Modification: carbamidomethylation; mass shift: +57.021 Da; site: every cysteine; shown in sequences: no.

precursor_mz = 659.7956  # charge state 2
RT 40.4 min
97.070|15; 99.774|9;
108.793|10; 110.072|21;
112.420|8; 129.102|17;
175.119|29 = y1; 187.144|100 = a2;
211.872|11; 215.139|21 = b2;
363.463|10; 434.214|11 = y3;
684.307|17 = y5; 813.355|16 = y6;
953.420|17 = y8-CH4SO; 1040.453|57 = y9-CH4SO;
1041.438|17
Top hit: TLSGM(ox)ESYCVR
ID confidence: 99%
Alternative assignments: nothing close
PTMs: oxidation on M5; Elemental formula: C53H87N15O20S2; Error: +5.6 ppm; Share of listed intensity explained: 69%; Cleavages seen: 5 of 10; Measured neutral mass: 1317.577 Da; Residues whose order the peaks leave open: T1-L2, S3-M5, S7-Y8, C9-V10

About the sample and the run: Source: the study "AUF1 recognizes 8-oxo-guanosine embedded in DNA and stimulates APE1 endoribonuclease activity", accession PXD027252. The biological material was derived from Homo sapiens. The sample: treatment: bait: dsDNA with 8-oxo-riboG. Peptides were generated by digestion with trypsin. Acquisition details: instrument Q Exactive, fragmentation HCD.